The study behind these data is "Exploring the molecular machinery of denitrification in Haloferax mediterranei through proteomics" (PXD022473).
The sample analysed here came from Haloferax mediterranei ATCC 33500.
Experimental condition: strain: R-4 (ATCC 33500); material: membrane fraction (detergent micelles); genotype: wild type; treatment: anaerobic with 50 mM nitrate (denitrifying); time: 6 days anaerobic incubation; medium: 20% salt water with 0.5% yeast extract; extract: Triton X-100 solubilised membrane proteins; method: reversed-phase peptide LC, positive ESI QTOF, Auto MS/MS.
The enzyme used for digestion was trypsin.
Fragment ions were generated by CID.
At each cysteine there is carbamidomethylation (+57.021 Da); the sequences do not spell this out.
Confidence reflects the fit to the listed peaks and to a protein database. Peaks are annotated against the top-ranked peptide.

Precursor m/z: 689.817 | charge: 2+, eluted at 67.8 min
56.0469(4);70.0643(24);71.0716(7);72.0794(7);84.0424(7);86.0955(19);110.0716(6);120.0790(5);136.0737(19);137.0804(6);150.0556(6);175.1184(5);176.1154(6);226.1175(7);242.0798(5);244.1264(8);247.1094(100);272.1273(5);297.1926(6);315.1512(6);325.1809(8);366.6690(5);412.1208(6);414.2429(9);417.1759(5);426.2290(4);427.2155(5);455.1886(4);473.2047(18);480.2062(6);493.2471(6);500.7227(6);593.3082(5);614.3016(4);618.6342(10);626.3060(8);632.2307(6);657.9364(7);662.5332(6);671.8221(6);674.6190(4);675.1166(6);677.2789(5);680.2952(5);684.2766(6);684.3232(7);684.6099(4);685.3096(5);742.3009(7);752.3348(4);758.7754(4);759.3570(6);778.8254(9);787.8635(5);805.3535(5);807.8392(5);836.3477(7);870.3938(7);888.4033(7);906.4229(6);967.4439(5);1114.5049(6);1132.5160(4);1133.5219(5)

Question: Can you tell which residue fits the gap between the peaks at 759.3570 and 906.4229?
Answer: The gap comes to 147.0659. The residue that fits is phenylalanine (F), residue mass 147.0684.

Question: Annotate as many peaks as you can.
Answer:
- 150.0556: y1 +M
- 247.1094: y2 +P
- 473.2047: y4 +PE
- 836.3477: y7 +TDF
- 244.1264: b3 +AAT
- 414.2429: b5 +VA
- 759.3570: b8 +ETD
- 906.4229: b9 +F
- 1132.5160: b11 +PE
- 455.1886: y4-H2O
- 226.1175: b3-H2O
- 325.1809: b4-H2O
- 626.3060: b7-H2O
- 888.4033: b9-H2O
- 1114.5049: b11-H2O
- 70.0643: Imm-P
- 72.0794: Imm-V
- 120.0790: Imm-F
- 1133.5219: b11 iso1

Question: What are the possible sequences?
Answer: {"AATVAETDFPEPM": 0.99}

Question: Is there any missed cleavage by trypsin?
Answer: The peptide contains none.

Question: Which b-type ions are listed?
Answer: b3, b5, b8, b9 and b11.

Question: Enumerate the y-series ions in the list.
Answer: y1, y2, y4 and y7.

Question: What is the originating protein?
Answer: (2Fe-2S)-binding protein (fdx, I3R5R2), residues 45 to 57.